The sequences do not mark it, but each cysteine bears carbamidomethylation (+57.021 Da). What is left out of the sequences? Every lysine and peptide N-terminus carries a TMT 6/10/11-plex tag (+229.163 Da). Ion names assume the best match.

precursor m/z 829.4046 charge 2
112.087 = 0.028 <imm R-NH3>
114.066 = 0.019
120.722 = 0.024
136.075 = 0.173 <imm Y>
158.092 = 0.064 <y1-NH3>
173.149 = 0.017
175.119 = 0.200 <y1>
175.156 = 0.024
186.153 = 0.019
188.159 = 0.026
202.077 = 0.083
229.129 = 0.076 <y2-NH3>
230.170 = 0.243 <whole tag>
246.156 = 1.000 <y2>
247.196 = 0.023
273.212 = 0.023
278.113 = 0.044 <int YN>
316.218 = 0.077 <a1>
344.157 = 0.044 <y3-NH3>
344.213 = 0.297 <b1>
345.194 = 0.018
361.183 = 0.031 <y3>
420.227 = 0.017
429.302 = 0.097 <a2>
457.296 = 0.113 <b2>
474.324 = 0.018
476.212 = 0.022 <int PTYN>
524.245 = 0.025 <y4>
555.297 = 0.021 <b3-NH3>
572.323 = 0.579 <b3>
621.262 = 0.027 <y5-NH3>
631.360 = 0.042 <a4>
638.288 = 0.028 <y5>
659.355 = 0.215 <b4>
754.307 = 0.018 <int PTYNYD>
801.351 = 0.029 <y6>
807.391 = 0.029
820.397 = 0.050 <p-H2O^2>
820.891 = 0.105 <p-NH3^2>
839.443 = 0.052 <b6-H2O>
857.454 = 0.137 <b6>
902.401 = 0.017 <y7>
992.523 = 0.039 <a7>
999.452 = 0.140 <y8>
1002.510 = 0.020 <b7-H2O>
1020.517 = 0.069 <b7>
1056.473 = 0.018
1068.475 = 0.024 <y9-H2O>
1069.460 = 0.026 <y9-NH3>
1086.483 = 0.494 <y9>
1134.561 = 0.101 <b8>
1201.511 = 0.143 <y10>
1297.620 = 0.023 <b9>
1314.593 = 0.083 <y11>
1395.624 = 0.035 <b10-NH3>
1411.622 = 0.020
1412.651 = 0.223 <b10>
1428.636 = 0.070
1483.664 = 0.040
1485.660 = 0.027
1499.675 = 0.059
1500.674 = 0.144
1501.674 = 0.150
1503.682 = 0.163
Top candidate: NIDSPTYNYDAR, 0.99
Modified residues: only the fixed ones
Calculated mass: 1656.7947 Da
Precursor error: -0.0 ppm
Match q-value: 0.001
Protein: TIR domain-containing protein (SAMN05421785_101666, A0A1N7KQP3)
Location: 115-126
Measured neutral mass: 1656.795 Da
Order not shown by the fragments: none

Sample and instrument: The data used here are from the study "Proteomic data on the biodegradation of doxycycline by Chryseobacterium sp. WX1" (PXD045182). The sample material stems from Chryseobacterium sp. P567. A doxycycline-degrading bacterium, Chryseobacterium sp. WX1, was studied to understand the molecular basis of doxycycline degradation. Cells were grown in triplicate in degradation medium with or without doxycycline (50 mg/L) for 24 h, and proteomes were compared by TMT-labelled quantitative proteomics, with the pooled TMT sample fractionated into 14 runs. Recorded for this sample: strain: WX1; material: cells; time: 24 h; medium: doxycycline degradation medium. enzyme=trypsin. Peptides were fragmented with HCD and the spectra were recorded on Orbitrap Exploris 480.